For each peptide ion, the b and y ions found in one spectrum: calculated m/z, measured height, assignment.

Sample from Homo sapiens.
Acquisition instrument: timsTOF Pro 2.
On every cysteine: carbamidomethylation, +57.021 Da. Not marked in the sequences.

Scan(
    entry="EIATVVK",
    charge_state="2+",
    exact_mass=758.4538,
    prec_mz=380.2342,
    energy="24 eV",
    peak_list=[
    (246.181,77,"y2"),
    (345.250,55,"y3"),
    (446.297,76,"y4"),
    (517.334,100,"y5"),
    (630.419,48,"y6")
]
)

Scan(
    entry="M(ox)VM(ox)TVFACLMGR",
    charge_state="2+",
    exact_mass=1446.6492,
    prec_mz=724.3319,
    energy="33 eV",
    peak_list=[
    (247.111,78,"b2"),
    (363.181,80,"y3"),
    (394.146,65,"b3"),
    (476.265,40,"y4"),
    (495.194,45,"b4"),
    (594.263,51,"b5"),
    (636.296,88,"y5"),
    (707.333,42,"y6"),
    (741.331,53,"b6"),
    (812.368,33,"b7"),
    (854.401,63,"y7"),
    (953.470,53,"y8"),
    (1054.517,100,"y9"),
    (1085.483,75,"b9"),
    (1201.553,65,"y10"),
    (1216.523,48,"b10")
]
)

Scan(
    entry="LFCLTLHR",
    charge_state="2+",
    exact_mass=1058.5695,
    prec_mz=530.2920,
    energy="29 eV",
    peak_list=[
    (261.160,29,"b2"),
    (312.178,33,"y2"),
    (421.190,62,"b3"),
    (425.262,26,"y3"),
    (526.310,93,"y4"),
    (534.274,45,"b4"),
    (635.322,41,"b5"),
    (639.394,63,"y5"),
    (799.424,100,"y6"),
    (946.493,31,"y7")
]
)

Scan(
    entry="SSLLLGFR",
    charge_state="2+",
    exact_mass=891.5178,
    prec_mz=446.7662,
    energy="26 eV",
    peak_list=[
    (322.187,38,"y2"),
    (379.209,87,"y3"),
    (401.239,47,"b4"),
    (492.293,47,"y4"),
    (571.345,22,"b6"),
    (605.377,100,"y5"),
    (718.461,29,"y6"),
    (805.493,37,"y7")
]
)

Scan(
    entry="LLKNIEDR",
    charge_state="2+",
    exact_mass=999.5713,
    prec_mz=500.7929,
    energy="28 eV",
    peak_list=[
    (227.175,44,"b2"),
    (290.146,43,"y2"),
    (469.313,37,"b4"),
    (532.273,33,"y4"),
    (774.410,100,"y6"),
    (826.467,31,"b7"),
    (887.495,23,"y7")
]
)

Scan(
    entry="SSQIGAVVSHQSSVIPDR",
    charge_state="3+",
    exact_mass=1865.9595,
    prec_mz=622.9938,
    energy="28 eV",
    peak_list=[
    (387.199,40,"y3"),
    (416.214,61,"b4"),
    (473.235,98,"b5"),
    (563.286,7,"y10++"),
    (612.820,89,"y11++"),
    (662.354,71,"y12++"),
    (726.384,100,"y14++"),
    (782.926,76,"y15++"),
    (1125.565,14,"y10")
]
)

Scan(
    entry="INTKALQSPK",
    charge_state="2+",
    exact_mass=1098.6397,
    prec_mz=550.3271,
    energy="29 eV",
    peak_list=[
    (457.277,47,"b4"),
    (459.256,54,"y4"),
    (528.314,66,"b5"),
    (572.340,87,"y5"),
    (641.398,66,"b6"),
    (643.377,100,"y6"),
    (771.472,98,"y7"),
    (872.520,50,"y8"),
    (953.541,66,"b9"),
    (986.563,50,"y9")
]
)

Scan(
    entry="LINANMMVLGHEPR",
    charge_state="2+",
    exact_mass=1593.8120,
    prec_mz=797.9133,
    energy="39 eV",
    peak_list=[
    (341.218,48,"b3"),
    (401.214,43,"y3"),
    (412.255,98,"b4"),
    (526.298,60,"b5"),
    (538.273,36,"y4"),
    (595.295,100,"y5"),
    (657.339,56,"b6"),
    (708.379,50,"y6"),
    (788.379,70,"b7"),
    (807.447,77,"y7"),
    (887.448,22,"b8"),
    (938.488,68,"y8"),
    (1069.528,57,"y9"),
    (1183.571,8,"y10"),
    (1194.612,53,"b11"),
    (1254.608,62,"y11"),
    (1323.655,16,"b12"),
    (1368.651,30,"y12")
]
)

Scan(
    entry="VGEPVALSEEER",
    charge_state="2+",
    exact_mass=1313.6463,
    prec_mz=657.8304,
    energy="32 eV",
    peak_list=[
    (286.140,65,"b3"),
    (383.193,47,"b4"),
    (553.298,52,"b6"),
    (562.247,48,"y4"),
    (649.279,60,"y5"),
    (666.382,43,"b7"),
    (762.363,100,"y6"),
    (833.400,54,"y7"),
    (1029.521,34,"y9"),
    (1215.585,10,"y11")
]
)

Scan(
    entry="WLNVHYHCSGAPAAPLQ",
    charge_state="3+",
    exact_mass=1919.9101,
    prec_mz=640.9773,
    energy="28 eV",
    peak_list=[
    (300.171,57,"b2"),
    (357.213,70,"y3"),
    (428.250,48,"y4"),
    (596.340,18,"y6"),
    (663.296,48,"b11++"),
    (747.341,60,"b13++"),
    (782.859,100,"b14++"),
    (831.386,89,"b15++"),
    (887.928,61,"b16++"),
    (1110.494,35,"b8"),
    (1254.547,27,"b10"),
    (1325.584,20,"b11")
]
)

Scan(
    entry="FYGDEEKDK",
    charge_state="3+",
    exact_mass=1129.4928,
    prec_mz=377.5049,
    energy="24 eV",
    peak_list=[
    (262.140,61,"y2"),
    (382.177,100,"y6++"),
    (410.688,96,"y7++"),
    (492.219,57,"y8++"),
    (519.277,68,"y4"),
    (648.320,28,"y5"),
    (763.347,29,"y6"),
    (820.368,72,"y7")
]
)

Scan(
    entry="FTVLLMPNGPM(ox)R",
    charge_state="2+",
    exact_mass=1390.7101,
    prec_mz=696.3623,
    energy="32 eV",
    peak_list=[
    (348.192,25,"b3"),
    (461.276,29,"b4"),
    (574.360,18,"b5"),
    (687.324,44,"y6"),
    (705.400,43,"b6"),
    (818.365,27,"y7"),
    (931.449,100,"y8"),
    (1044.533,24,"y9")
]
)